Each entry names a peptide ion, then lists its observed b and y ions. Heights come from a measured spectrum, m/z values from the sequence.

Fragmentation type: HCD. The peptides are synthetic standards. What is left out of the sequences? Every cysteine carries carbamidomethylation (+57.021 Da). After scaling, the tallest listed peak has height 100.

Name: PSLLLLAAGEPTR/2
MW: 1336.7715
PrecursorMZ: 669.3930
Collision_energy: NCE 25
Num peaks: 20
175.1190 2 y1
185.0921 10 b2
298.1761 30 b3
373.2194 23 y3
411.2602 43 b4
502.2620 12 y4
524.3442 50 b5
559.2834 62 y5
630.3206 65 y6
637.4283 41 b6
701.3577 100 y7
708.4655 29 b7
779.5026 24 b8
814.4418 86 y8
836.5240 6 b9
927.5258 56 y9
965.5666 9 b10
1040.6099 20 y10
1153.6940 10 y11
1240.7260 6 y12

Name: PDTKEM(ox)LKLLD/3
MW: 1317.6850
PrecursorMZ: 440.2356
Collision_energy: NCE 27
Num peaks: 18
134.0448 44 y1
213.0870 28 b2
247.1288 29 y2
286.1397 7 b5^2+
314.1347 4 b3
360.2129 4 y3
416.1995 3 b7^2+
442.2296 7 b4
480.2469 31 b8^2+
503.2861 13 y8^2+
536.7890 48 b9^2+
553.8099 51 y9^2+
593.3311 19 b10^2+
601.3920 9 y5
611.3234 100 y10^2+
748.4274 5 y6
831.3917 5 b7
877.4699 7 y7

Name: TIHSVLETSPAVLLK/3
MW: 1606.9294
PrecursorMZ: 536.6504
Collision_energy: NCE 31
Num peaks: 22
147.1128 13 y1
187.1441 17 y3^2+
215.1390 6 b2
260.1969 9 y2
320.7232 59 y6^2+
352.1979 14 b3
364.2393 8 y7^2+
373.2809 14 y3
390.7162 3 b7^2+
439.2299 12 b4
441.2400 2 b8^2+
472.3493 11 y4
538.2984 22 b5
543.3865 17 y5
640.4392 100 y6
651.3824 21 b6
727.4713 22 y7
780.4250 18 b7
828.5189 20 y8
881.4727 5 b8
957.5615 4 y9
968.5048 1 b9

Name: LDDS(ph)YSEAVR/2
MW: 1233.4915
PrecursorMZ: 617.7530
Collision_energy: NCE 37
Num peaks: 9
175.1190 45 y1
229.1183 26 b2
274.1874 11 y2
344.1452 6 b3
345.2245 32 y3
474.2671 21 y4
561.2991 100 y5
724.3624 32 y6
1121.4147 3 y9

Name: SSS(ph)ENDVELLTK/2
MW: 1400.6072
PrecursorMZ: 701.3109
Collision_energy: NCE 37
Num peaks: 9
147.1128 49 y1
248.1605 100 y2
361.2445 58 y3
474.3286 41 y4
603.3712 48 y5
702.4396 34 y6
817.4666 31 y7
931.5095 48 y8
1060.5521 14 y9

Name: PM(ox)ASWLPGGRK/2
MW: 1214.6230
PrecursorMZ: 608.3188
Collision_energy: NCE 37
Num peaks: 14
147.1128 3 y1
245.0954 58 b2
303.2139 1 y2
316.1326 19 b3
360.2354 2 y3
403.1646 10 b4
417.2568 4 y4
514.3096 100 y5
589.2439 3 b5
627.3937 30 y6
813.4730 28 y7
900.5050 33 y8
971.5421 54 y9
1118.5775 5 y10

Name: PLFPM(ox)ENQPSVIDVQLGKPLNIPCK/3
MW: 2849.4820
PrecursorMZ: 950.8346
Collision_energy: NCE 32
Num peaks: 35
147.1128 7 y1
211.1441 75 b2
307.1435 18 y2
358.2125 23 b3
404.1962 100 y3
421.2336 3 y7^2+
455.2653 2 b4
485.2811 2 y8^2+
517.2803 9 y4
602.3007 3 b5
631.3232 6 y5
634.3632 2 y11^2+
683.8974 5 y12^2+
731.3433 6 b6
741.4109 2 y13^2+
744.4073 2 y6
841.4600 48 y7
845.3862 6 b7
847.4871 4 y15^2+
939.5295 10 y17^2+
969.5550 5 y8
973.4448 18 b8
1026.5764 30 y9
1060.5802 2 y19^2+
1139.6605 13 y10
1157.5295 3 b10
1167.6117 3 b21^2+
1247.1456 4 y22^2+
1256.5980 6 b11
1267.7191 6 y11
1366.7875 4 y12
1369.6820 2 b12
1481.8145 4 y13
1484.7090 3 b13
1878.0518 2 y17

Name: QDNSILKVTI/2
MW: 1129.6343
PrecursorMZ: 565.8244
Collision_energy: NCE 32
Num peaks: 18
132.1019 41 y1
233.1496 100 y2
244.0928 30 b2
332.2180 8 y3
358.1357 11 b3
445.1678 14 b4
460.3130 50 y4
500.2771 12 b9^2+
558.2518 12 b5
573.3970 51 y5
671.3359 11 b6
686.4811 10 y6
773.5131 10 y7
799.4308 8 b7
887.5560 10 y8
898.4993 15 b8
999.5469 5 b9
1002.5830 7 y9

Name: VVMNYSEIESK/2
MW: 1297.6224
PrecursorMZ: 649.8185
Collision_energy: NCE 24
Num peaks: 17
147.1128 1 y1
199.1441 46 b2
234.1448 6 y2
330.1846 5 b3
363.1874 5 y3
444.2275 4 b4
476.2715 5 y4
550.7501 27 y9^2+
600.2842 5 y10^2+
605.3141 4 y5
607.2908 4 b5
692.3461 26 y6
855.4094 21 y7
936.4495 1 b8
969.4524 41 y8
1100.4928 100 y9
1199.5613 7 y10

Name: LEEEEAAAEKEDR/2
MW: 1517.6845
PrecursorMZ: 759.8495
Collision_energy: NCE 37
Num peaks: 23
175.1190 57 y1
243.1339 92 b2
290.1459 37 y2
372.1765 22 b3
374.1852 5 y6^2+
409.7038 6 y7^2+
419.1885 15 y3
445.2223 8 y8^2+
501.2191 10 b4
509.7436 6 y9^2+
547.2834 42 y4
574.2650 7 y10^2+
638.7862 13 y11^2+
676.3260 35 y5
701.2988 4 b6
703.3075 12 y12^2+
747.3632 69 y6
818.4003 95 y7
889.4374 100 y8
1018.4800 70 y9
1147.5226 46 y10
1276.5652 51 y11
1405.6078 6 y12